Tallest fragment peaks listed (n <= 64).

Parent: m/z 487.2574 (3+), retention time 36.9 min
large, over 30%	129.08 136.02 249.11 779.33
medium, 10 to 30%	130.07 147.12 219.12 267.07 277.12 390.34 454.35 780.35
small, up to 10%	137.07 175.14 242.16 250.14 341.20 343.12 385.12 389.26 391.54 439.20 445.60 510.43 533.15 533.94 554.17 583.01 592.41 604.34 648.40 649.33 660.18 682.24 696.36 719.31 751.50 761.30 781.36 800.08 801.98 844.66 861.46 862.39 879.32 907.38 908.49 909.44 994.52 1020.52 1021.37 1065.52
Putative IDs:
  YLYLKPQDYTR, 99%
Monoisotopic mass: 1458.7507 Da | Precursor error: -0.2 ppm | Backbone bonds with an ion: 9 of 10 | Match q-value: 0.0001 | Measured neutral mass: 1458.750 Da
Assigned peaks: 136.02 imm(Y), 779.33 y6, 249.11 a2, 780.35 y6 iso1, 454.35 y7^2+, 277.12 b2, 390.34 y6^2+, 907.38 y7, 439.20 y3, 175.14 y1, 592.41 y9^2+, 649.33 y10^2+, 554.17 y4, 1020.52 y8, 682.24 y5

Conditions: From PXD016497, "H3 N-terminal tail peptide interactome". Material from Xenopus laevis was analysed. Experimental condition: material: egg extract; extract: biotinylated H3.3 N-terminal tail peptide pull-down, streptavidin beads. The digesting enzyme was trypsin. Fragmentation by HCD; spectra measured on Orbitrap Fusion. MS2 resolution: low (0.5 m/z tolerance).